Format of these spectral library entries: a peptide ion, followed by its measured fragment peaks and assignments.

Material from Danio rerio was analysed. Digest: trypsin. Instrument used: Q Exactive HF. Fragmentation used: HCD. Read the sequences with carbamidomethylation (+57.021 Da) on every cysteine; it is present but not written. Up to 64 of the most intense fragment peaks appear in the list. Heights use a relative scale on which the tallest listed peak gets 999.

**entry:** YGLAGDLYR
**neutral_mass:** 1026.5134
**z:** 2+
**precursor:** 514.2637
m/z (Th)  I(rel)    annotation
110.072   232
120.081   999
129.103   468
130.087   50
132.102   42
136.076   520       imm Y
143.119   42
147.113   67
155.082   39
157.098   53
159.092   52
175.119   165       y1
200.139   39
201.124   77
212.103   99
221.093   77        b2
228.135   50
234.124   53
247.108   63
251.150   85
252.109   53
257.124   38
279.172   92
282.152   70
283.143   64
285.643   88
288.202   42
310.183   49
314.148   37
334.140   87
341.160   81
349.673   42
350.176   50
382.680   44
391.193   46
396.675   64
405.190   86
409.222   39
447.223   49
448.230   70
466.242   162
471.293   147
498.248   113
522.310   38
537.256   43
553.253   45
572.346   50
619.358   304
623.315   151       y5
629.397   45
634.335   112
635.329   41
659.356   188
681.305   40
685.422   79
694.353   242       y6
695.346   59
700.438   39
732.438   100
748.376   247
801.480   72
807.429   50
864.458   143       y8
915.527   41
Match confidence: 0.99

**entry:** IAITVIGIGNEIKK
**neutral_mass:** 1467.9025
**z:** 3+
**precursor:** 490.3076
m/z (Th)  I(rel)    annotation
110.072   64
120.081   205
125.920   37
129.103   132       y1-H2O
131.082   76
136.076   181
142.061   89
143.118   59
147.113   64        y1
157.134   195       a2
159.092   110
160.991   33
173.128   101
175.119   91
183.150   89
185.129   161       b2
185.165   38
186.088   774
201.123   47
233.165   82
235.108   59
258.145   53
260.141   67
286.179   54        int. AIT
296.200   61
298.175   42
301.418   46
301.453   82
317.161   215
317.692   51
395.267   50
408.215   50
486.299   63        y9++
486.799   71        y9++ iso1
555.280   90
571.441   43
617.348   47
633.375   572
634.376   999       y12-NH3++
654.350   54
678.420   46        y13++
682.334   42
688.396   140       y6
691.390   120
858.507   229       y8
965.255   45
971.583   151       y9
1070.646  49        y10
Match confidence: 0.99

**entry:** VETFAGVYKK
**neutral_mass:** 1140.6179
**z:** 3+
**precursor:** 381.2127
m/z (Th)  I(rel)    annotation
110.072   999
110.081   39
115.087   32
119.050   37
120.081   323       imm F
129.103   307       y1-H2O
130.087   111       y1-NH3
136.065   43
136.076   561       imm Y
138.066   34
147.113   157       y1
158.093   55
159.092   57
171.113   33
173.129   45
175.119   276
177.102   29
183.114   33
197.129   42
199.108   36
199.181   86
201.124   171       a2
207.112   36
213.941   155
216.066   39
221.129   164
229.119   38        b2
243.110   40
246.124   36
249.126   38
260.196   41
272.174   38
288.203   46
292.102   32
292.164   45
296.151   84
306.164   29
322.188   526
324.147   53
325.149   55
347.203   112
355.190   39
360.154   30
372.210   40
373.209   107
422.169   40
430.276   102
437.216   68
438.218   69
438.277   37        y3
439.167   42
440.177   70
472.276   70
489.267   57        b9-H2O++
529.346   54
563.334   48
594.363   76        y5
598.369   285
623.293   91
624.299   382
648.378   32        y6-NH3
664.373   47
665.397   148       y6
692.372   30
Match confidence: 0.95